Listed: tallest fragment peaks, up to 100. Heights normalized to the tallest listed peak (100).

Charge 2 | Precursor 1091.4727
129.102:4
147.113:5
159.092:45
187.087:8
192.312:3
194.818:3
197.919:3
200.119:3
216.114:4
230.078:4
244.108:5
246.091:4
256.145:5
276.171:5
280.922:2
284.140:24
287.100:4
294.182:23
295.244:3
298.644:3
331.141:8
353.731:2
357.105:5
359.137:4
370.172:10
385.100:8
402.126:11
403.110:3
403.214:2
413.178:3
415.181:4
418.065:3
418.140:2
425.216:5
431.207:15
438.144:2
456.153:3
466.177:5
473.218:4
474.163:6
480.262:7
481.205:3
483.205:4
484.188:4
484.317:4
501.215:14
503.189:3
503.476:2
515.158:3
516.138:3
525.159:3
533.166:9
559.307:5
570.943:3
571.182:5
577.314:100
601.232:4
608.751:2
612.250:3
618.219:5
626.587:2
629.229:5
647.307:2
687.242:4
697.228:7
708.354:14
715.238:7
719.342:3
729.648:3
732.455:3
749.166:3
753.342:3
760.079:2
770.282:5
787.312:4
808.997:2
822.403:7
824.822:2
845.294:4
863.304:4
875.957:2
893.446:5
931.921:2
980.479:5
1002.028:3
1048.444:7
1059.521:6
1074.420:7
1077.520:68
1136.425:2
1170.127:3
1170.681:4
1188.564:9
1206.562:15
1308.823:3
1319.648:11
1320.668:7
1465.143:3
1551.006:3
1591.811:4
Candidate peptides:
1. SGWN(deam)GDNMLEPSANMPWFK (confident, 99%)
Mods: deamidation on N4; Share of listed intensity explained: 67%
Peak assignments: 129.10: y1-H2O; 147.11: y1; 159.09: immonium W; 216.11: int GW-CO; 230.08: int DN; 244.11: int GW; 246.09: int NM; 256.15: int PW-CO; 276.17: y2-H2O; 284.14: int PW; 287.10: int GDN; 294.18: y2; 331.14: b3; 359.14: int GWN(deam); 370.17: int PSAN; 402.13: int N(deam)GDN; 415.18: int MPW; 418.14: int GDNM; 431.21: int PWF; 474.16: int WN(deam)GD; 480.26: y3; 501.22: int PSANM; 503.19: b5; 559.31: y4-H2O; 577.31: y4; 618.22: b6; 708.35: y5; 715.24: b7-NH3; 822.40: y6; 845.29: b8-H2O; 863.30: b8; 1059.52: y9-H2O; 1077.52: y9; 1188.56: y10-H2O; 1206.56: y10; 1319.65: y11

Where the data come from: Sample from Homo sapiens. Sample conditions: clinical group: histologically normal; time: adult; material: monocytes; extract: basic reversed-phase peptide fractionation; method: basic reversed-phase fractionation, LTQ Orbitrap Elite; fraction: 22. The experiment used HCD for fragmentation.